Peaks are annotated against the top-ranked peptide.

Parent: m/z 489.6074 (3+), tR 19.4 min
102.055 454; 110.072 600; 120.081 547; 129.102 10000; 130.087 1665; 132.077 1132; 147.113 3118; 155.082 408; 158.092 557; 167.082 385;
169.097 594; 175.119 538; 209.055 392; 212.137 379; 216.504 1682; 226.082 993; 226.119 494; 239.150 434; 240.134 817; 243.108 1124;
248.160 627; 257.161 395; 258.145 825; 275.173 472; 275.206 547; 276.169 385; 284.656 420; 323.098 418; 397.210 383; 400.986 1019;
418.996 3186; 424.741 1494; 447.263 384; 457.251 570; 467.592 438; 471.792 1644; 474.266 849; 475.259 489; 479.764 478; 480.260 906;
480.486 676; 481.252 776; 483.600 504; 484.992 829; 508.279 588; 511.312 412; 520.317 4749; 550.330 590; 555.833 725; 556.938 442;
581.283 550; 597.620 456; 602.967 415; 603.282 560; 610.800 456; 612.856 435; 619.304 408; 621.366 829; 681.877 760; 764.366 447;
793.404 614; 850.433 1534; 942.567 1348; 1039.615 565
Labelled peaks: imm. E = 102.055, y1-H2O+ = 129.102, y1-NH3+ = 130.087, y1+ = 147.113, b2-NH3+ = 226.082, b2+ = 243.108, y2+ = 275.206, y8++ = 471.792, prec-H2O+++ = 483.600, y9-H2O++ = 511.312, y9++ = 520.317, y10++ = 555.833, y11++ = 612.856, y8+ = 942.567, y9+ = 1039.615
Possible peptides:
1) NQNAPPATRIEKK (confidence 99%)
Formula: C62H107N21O20; Calculated mass: 1465.8001 Da; Error: +0.2 ppm; Matched intensity: 46%; Cleavages seen: 6 of 12; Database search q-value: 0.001; Protein's organism: Mus musculus; Stretches of unproven order: N1-Q2, P6-E11

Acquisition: Sampled organism(s): Mus musculus. Conditions of this sample: strain: NRAS-mutated mouse melanoma cells; material: cultured melanoma cells; medium: HAM F-12 with 10% fetal bovine serum; extract: anti-ARAF immunoprecipitation, on-bead tryptic digest. Proteins were proteolysed with trypsin. Which instrument and fragmentation? Q Exactive HF-X and HCD.